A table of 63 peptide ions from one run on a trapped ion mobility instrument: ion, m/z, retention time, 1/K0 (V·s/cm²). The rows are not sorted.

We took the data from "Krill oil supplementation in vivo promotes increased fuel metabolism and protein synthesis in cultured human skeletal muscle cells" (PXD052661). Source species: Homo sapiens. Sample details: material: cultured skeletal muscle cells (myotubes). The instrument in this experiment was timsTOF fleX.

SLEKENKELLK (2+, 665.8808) RT 8.9 min; 1/K0 = 0.893
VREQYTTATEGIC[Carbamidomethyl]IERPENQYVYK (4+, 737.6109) RT 24.0 min; 1/K0 = 0.869
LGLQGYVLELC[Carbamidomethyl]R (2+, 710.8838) RT 40.8 min; 1/K0 = 0.907
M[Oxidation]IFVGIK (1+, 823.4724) RT 23.4 min; 1/K0 = 1.201
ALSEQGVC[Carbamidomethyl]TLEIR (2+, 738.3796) RT 26.0 min; 1/K0 = 0.914
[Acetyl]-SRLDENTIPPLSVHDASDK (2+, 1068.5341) RT 50.0 min; 1/K0 = 1.145
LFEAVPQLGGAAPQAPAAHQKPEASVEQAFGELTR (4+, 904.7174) RT 41.5 min; 1/K0 = 0.906
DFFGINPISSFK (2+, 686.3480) RT 50.4 min; 1/K0 = 0.882
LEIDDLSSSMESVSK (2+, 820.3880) RT 33.8 min; 1/K0 = 0.964
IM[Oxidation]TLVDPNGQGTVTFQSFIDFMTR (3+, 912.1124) RT 60.6 min; 1/K0 = 0.931
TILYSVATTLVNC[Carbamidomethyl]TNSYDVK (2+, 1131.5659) RT 47.1 min; 1/K0 = 1.142
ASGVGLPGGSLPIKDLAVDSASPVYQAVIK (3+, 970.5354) RT 48.7 min; 1/K0 = 0.942
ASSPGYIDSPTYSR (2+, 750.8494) RT 17.5 min; 1/K0 = 0.942
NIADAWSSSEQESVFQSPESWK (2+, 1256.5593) RT 40.9 min; 1/K0 = 1.172
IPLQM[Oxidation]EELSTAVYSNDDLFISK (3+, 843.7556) RT 44.2 min; 1/K0 = 0.986
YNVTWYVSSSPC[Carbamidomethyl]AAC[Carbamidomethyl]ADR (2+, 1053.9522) RT 30.0 min; 1/K0 = 1.055
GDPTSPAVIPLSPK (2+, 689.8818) RT 28.2 min; 1/K0 = 0.905
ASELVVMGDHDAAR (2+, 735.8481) RT 16.7 min; 1/K0 = 0.911
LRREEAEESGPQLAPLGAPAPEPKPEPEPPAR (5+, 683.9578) RT 22.4 min; 1/K0 = 0.914
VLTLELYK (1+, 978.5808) RT 30.5 min; 1/K0 = 1.274
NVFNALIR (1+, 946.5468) RT 31.1 min; 1/K0 = 1.267
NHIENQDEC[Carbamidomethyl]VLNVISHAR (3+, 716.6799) RT 25.4 min; 1/K0 = 0.888
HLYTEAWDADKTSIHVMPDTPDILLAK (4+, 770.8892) RT 39.1 min; 1/K0 = 0.903
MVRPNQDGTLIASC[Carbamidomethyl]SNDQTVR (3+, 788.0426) RT 18.5 min; 1/K0 = 0.942
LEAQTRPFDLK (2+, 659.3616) RT 19.0 min; 1/K0 = 0.892
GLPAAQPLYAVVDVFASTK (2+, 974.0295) RT 57.9 min; 1/K0 = 1.103
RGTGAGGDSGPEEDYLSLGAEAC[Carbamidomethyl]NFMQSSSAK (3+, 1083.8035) RT 39.4 min; 1/K0 = 0.925
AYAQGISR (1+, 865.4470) RT 8.6 min; 1/K0 = 1.229
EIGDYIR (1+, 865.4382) RT 18.5 min; 1/K0 = 1.228
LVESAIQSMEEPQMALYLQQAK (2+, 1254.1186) RT 44.3 min; 1/K0 = 1.189
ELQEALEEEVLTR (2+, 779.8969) RT 33.8 min; 1/K0 = 0.956
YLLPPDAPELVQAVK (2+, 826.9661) RT 43.1 min; 1/K0 = 0.971
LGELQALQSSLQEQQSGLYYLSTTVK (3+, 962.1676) RT 52.5 min; 1/K0 = 1.020
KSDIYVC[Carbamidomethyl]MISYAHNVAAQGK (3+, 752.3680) RT 31.8 min; 1/K0 = 0.911
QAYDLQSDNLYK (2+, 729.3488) RT 21.1 min; 1/K0 = 0.924
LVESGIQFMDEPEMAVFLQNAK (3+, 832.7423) RT 54.3 min; 1/K0 = 0.939
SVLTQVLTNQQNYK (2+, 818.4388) RT 30.1 min; 1/K0 = 1.000
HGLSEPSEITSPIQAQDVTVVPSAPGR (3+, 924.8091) RT 33.2 min; 1/K0 = 0.911
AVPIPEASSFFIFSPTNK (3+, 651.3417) RT 53.2 min; 1/K0 = 0.870
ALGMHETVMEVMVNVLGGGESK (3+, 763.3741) RT 52.9 min; 1/K0 = 0.902
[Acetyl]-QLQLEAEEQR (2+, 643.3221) RT 28.2 min; 1/K0 = 0.875
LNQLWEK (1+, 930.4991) RT 18.0 min; 1/K0 = 1.274
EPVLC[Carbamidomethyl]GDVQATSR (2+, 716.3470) RT 17.6 min; 1/K0 = 0.893
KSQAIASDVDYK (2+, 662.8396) RT 10.3 min; 1/K0 = 0.882
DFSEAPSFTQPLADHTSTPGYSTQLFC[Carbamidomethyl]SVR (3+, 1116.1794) RT 43.5 min; 1/K0 = 0.990
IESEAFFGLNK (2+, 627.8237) RT 30.8 min; 1/K0 = 0.861
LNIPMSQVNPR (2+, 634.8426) RT 25.5 min; 1/K0 = 0.882
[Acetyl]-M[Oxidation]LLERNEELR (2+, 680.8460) RT 26.8 min; 1/K0 = 0.896
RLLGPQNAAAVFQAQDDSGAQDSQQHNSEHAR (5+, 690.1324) RT 21.3 min; 1/K0 = 0.875
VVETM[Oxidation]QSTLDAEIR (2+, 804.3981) RT 20.6 min; 1/K0 = 0.945
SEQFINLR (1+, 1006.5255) RT 23.0 min; 1/K0 = 1.274
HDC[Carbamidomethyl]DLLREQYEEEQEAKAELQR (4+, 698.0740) RT 24.6 min; 1/K0 = 0.883
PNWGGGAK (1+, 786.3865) RT 7.9 min; 1/K0 = 1.150
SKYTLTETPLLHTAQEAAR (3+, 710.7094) RT 24.7 min; 1/K0 = 0.858
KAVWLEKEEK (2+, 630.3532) RT 9.0 min; 1/K0 = 0.860
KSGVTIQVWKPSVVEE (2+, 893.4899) RT 28.7 min; 1/K0 = 1.007
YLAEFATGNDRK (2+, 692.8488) RT 15.6 min; 1/K0 = 0.898
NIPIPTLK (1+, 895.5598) RT 29.6 min; 1/K0 = 1.251
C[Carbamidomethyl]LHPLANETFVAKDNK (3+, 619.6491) RT 16.5 min; 1/K0 = 0.859
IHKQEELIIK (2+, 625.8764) RT 10.3 min; 1/K0 = 0.894
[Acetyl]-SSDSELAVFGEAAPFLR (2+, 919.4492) RT 57.7 min; 1/K0 = 1.028
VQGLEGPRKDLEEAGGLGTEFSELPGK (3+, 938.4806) RT 32.8 min; 1/K0 = 0.953
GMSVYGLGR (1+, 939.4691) RT 21.5 min; 1/K0 = 1.272